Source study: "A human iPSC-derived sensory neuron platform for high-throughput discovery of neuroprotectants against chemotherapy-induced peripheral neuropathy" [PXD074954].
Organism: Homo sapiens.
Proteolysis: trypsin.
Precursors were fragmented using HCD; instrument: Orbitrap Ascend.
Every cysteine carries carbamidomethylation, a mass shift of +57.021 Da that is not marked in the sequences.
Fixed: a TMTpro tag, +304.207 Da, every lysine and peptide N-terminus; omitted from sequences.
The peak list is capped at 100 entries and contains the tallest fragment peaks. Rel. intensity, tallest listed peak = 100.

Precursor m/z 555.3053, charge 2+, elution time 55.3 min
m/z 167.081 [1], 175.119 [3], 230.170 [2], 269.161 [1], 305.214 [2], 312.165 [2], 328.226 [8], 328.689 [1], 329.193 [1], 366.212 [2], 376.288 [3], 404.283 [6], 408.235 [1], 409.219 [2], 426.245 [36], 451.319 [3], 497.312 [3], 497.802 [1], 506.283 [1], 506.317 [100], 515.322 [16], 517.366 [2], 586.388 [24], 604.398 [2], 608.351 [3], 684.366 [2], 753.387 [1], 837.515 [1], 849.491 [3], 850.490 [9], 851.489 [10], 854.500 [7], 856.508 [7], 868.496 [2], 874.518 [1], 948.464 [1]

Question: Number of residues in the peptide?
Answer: Its length is 7 residues.

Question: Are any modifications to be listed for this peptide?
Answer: Yes, namely phosphorylation on S3.

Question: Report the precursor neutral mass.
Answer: Evaluating 2 × (m/z − 1.00728) gives 1108.596 Da.

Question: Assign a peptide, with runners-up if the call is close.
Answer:
- VLS[Phospho]PPGR [99%]

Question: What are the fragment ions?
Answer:
| m/z | ion |
|---|---|
| 175.12 | y1 |
| 329.19 | y3 |
| 426.25 | y4 |
| 404.28 | b1 |
| 517.37 | b2 |
| 684.37 | b3 |
| 312.17 | y3-NH3 |
| 408.24 | y4-H2O |
| 409.22 | y4-NH3 |
| 608.35 | y6-H3PO4 |
| 586.39 | b3-H3PO4 |
| 837.52 | b6-H3PO4 |
| 376.29 | a1 |
| 506.32 | parent-H3PO4++ |
| 305.21 | whole tag |

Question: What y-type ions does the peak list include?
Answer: y1, y3 and y4.

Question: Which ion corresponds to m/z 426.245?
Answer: The peak at m/z 426.245 is y4: the last 4 residues (PPGR), charge 1+.

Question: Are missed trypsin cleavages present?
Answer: Zero missed sites.